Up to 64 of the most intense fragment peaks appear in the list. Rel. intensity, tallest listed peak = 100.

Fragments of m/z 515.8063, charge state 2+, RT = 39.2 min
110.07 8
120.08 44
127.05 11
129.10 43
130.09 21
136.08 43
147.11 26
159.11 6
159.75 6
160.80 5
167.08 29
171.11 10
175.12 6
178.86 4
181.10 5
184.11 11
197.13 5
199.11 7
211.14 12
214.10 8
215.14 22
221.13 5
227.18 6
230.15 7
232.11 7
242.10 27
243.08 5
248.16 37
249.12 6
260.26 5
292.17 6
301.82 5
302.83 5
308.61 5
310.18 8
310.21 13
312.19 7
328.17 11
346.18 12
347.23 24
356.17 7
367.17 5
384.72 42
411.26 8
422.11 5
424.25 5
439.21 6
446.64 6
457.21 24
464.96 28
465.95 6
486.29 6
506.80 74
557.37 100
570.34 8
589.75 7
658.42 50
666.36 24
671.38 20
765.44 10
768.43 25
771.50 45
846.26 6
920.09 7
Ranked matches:
1) QMITPLVTK (99%)
Monoisotopic mass: 1029.5893 Da
Mass error: +8.5 ppm
Intensity explained: 61%
Bonds covered: 6 of 8
From protein: Guanidinoacetate N-methyltransferase (GAMT, Q14353)
Location: 227-235
Organism: Homo sapiens
Precursor neutral mass: 1029.598 Da
Order not shown by the fragments: Q1-M2, P5-L6
Matched peaks: 129.10 (y1-18), 130.09 (y1-17), 147.11 (y1), 171.11 (int TP-28), 181.10 (int TP-18), 197.13 (int IT-18), 199.11 (int TP), 211.14 (int PL), 215.14 (int IT), 230.15 (y2-18), 232.11 (a2), 242.10 (b2-18), 243.08 (b2-17), 248.16 (y2), 310.21 (int PLV), 312.19 (int ITP), 328.17 (int MIT-18), 346.18 (int MIT), 347.23 (y3), 356.17 (b3-17), 411.26 (int TPLV), 457.21 (b4-17), 506.80 (parent-18^2), 557.37 (y5), 658.42 (y6), 666.36 (b6-18), 765.44 (b7-18), 771.50 (y7)

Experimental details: The sample material stems from Homo sapiens. Fragmentation | HCD.